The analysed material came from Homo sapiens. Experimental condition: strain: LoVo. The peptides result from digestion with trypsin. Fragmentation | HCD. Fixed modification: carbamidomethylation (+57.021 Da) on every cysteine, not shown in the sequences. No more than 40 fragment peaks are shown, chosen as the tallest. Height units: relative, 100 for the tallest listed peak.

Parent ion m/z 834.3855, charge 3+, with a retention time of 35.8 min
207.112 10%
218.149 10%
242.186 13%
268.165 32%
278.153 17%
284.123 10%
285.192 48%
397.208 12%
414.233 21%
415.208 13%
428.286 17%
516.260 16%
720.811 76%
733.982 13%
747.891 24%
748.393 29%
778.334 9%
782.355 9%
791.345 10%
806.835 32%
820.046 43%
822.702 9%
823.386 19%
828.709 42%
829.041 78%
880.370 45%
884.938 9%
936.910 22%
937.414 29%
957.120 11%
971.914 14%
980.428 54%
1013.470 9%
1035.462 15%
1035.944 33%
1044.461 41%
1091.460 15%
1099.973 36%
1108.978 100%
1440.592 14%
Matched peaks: 268.165 = b2-NH3, 278.153 = y2, 285.192 = b2, 397.208 = b3-NH3, 414.233 = b3, 415.208 = y3, 516.260 = y4, 720.811 = y11++, 782.355 = y19+++, 806.835 = y13++, 828.709 = prec-NH3+++, 829.041 = prec-NH3+++ M+1, 880.370 = y14++, 936.910 = y15++, 937.414 = y15++ M+1, 971.914 = y16-NH3++, 980.428 = y16++, 1035.462 = b17-NH3++, 1035.944 = y17-NH3++, 1044.461 = y17++, 1099.973 = y18-H2O++, 1108.978 = y18++
Candidate sequences:
  [Carbamyl]-LKEQSIFGDHRDEEEETHMK (0.98)
Modified residues: carbamylation on the N-terminus
Calculated monoisotopic mass: 2500.1289 Da
Backbone bonds with an ion: 11 of 19
Protein: Drebrin (DBN1, Q16643)
Taxon: Homo sapiens